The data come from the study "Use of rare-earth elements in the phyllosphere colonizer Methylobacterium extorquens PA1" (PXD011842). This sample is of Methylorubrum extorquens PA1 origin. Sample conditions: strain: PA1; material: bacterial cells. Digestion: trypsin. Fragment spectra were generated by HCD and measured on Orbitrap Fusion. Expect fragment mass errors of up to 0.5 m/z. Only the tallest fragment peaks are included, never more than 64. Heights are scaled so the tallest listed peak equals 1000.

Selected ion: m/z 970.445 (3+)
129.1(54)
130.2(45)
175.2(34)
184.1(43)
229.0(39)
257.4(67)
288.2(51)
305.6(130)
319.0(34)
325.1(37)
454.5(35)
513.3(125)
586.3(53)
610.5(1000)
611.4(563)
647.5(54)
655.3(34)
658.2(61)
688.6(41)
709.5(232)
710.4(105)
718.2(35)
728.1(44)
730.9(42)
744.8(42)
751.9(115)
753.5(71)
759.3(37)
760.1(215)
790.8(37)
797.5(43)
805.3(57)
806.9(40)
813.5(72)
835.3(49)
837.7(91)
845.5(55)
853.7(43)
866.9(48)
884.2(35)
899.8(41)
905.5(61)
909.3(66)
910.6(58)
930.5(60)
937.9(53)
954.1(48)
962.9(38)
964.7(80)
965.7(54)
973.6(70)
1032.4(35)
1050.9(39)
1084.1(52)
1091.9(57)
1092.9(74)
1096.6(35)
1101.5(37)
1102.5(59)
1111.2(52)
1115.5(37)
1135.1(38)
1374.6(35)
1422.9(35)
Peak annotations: y1 175.2, y2 288.2, y4 513.3, y5 610.5, y5++ 305.6, y6 709.5, y7 837.7, y9 1096.6, y14++ 760.1, b6 658.2, b14++ 744.8, y6 iso1 710.4
Ranked matches:
* VKLDDSADDDDDSPGGPNMQQVPPQLR (90%)
Share of listed intensity explained: 41% | Measured neutral mass: 2908.313 Da